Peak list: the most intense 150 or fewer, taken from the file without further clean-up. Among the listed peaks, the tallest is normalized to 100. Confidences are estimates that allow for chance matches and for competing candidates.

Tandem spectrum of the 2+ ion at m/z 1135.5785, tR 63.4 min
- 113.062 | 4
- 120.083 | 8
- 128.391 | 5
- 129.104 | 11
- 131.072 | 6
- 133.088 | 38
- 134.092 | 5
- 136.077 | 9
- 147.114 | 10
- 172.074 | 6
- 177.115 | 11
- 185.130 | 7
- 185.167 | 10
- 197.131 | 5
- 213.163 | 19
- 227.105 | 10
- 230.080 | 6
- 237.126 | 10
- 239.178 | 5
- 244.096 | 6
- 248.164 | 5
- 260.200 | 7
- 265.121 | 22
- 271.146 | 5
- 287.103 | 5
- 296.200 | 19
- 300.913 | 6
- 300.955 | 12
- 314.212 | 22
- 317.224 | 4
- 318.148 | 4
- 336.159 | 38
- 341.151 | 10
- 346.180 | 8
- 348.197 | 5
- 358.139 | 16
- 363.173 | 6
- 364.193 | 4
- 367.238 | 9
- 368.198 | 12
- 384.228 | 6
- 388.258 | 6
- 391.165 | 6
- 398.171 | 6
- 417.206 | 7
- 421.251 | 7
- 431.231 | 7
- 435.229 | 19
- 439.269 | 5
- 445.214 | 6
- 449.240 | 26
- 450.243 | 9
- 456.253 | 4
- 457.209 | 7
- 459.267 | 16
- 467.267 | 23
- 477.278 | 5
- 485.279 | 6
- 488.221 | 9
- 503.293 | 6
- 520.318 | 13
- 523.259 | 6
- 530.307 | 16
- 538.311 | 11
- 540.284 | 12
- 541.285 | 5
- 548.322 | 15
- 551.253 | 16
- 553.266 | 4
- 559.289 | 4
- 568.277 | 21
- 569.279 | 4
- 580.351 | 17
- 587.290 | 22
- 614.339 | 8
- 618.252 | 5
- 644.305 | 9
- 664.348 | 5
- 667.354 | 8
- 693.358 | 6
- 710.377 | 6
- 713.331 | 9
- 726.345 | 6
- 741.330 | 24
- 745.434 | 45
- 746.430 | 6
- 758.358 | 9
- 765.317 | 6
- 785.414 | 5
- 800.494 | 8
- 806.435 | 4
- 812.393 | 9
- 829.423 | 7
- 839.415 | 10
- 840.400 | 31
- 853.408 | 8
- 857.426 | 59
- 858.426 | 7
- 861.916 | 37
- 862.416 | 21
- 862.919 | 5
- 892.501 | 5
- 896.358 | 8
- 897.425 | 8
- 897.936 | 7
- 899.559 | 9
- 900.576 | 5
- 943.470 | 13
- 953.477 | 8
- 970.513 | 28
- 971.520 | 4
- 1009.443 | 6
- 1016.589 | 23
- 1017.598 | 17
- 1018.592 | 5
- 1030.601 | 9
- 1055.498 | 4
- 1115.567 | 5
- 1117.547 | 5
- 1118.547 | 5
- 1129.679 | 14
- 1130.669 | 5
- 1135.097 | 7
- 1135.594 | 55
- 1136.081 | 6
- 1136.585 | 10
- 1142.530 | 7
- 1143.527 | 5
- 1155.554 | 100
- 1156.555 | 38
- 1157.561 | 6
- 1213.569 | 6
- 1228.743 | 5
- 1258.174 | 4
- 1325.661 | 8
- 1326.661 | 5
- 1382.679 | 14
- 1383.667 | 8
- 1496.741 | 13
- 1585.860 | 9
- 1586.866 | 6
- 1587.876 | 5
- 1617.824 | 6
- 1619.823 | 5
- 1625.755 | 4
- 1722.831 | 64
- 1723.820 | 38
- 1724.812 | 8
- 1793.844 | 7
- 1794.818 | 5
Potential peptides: {"LVTYAPENGGLPDFEEFMLK": 0.45, "LVTYAPENGGIPDFEEFMLK": 0.45}
Measured neutral mass: 2269.142 Da
Assignments for the leading candidate:
120.083,Imm-F
129.104,y1-18
136.077,Imm-Y
147.114,y1
185.167,a2
213.163,b2
260.200,y2
296.200,b3-18
314.212,b3
318.148,internal-TYA-18
336.159,internal-TYA
341.151,internal-PEN
346.180,internal-VTY-18
358.139,internal-ENGG
364.193,internal-VTY
398.171,internal-PENG
435.229,internal-VTYA
459.267,b4-18
477.278,b4
520.318,a5
530.307,b5-18
538.311,y4
548.322,b5
568.277,internal-PENGGL
569.279,internal-PENGGL 13C
618.252,internal-PDFEE
667.354,y5
765.317,internal-PDFEEF
853.408,y15-17^2
861.916,y15^2
862.416,y15^2 13C
862.919,y15^2 13C2
897.425,y16^2
943.470,y7
1155.554,y9
1156.555,y9 13C
1157.561,y9 13C2
1325.661,y11
1326.661,y11 13C
1382.679,y12
1496.741,y13
1625.755,y14
1722.831,y15
1723.820,y15 13C
1724.812,y15 13C2
1793.844,y16

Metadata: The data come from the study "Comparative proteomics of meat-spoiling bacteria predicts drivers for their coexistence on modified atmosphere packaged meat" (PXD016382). The sample: material: bacterial cells; medium: meat simulation medium; time: exponential growth phase. The peptides come from proteins digested with trypsin. MS instrument: Q Exactive HF-X | fragmentation: HCD.